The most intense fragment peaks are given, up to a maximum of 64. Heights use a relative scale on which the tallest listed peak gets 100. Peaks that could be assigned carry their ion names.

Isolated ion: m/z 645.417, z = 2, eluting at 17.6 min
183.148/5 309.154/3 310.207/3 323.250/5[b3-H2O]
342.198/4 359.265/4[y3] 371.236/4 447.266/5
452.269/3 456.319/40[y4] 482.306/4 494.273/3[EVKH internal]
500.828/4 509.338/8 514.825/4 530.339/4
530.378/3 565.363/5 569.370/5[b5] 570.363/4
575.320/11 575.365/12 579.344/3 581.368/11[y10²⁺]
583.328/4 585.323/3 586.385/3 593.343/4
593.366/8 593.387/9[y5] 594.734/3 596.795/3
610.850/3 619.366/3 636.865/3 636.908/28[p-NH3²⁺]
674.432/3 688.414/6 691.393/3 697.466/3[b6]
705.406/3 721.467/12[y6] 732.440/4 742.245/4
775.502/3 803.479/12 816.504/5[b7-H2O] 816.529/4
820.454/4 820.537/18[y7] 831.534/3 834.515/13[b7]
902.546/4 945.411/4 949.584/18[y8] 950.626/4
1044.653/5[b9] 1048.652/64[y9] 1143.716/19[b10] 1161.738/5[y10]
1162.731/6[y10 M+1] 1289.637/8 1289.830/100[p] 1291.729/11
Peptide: KIVEVKHPLVK
Probability correct: 0.99
Mods: none
Monoisotopic mass: 1288.8231 Da
Observed mass: 1288.819 Da

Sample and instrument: The study covers Saccharomyces cerevisiae and Escherichia coli str. K-12 substr. W3110. Recorded for this sample: extract: newly synthesised protein eluate (amino acid-blocked streptavidin beads). Digestion enzyme: trypsin. Data were collected on Bruker Daltonics timsTOF series.